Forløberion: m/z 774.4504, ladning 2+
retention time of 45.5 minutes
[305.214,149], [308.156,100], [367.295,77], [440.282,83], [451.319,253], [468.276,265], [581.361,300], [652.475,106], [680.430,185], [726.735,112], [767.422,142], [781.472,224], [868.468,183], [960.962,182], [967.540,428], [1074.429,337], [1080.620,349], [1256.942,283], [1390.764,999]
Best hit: (tmtpro)-YIVTGSGDK(tmtpro)
Chance of being right: 99%
Elemental formula: C57[13C]14H116N12[15N]4O21
Calculated mass: 1546.8852 Da
Intensity explained: 54%
Bonds covered: 5 of 8
Measured neutral mass: 1546.886 Da
Ion assignments: cleaved tag (305.214), a1 (440.282), y1 (451.319), b1 (468.276), b2 (581.361), b3 (680.430), y5 (767.422), b4 (781.472), y6 (868.468), y7 (967.540), y8 (1080.620)

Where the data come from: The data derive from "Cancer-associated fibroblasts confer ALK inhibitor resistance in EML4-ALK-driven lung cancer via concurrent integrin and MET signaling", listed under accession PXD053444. Species of origin: Homo sapiens. Protease: trypsin. Data were collected on Q Exactive.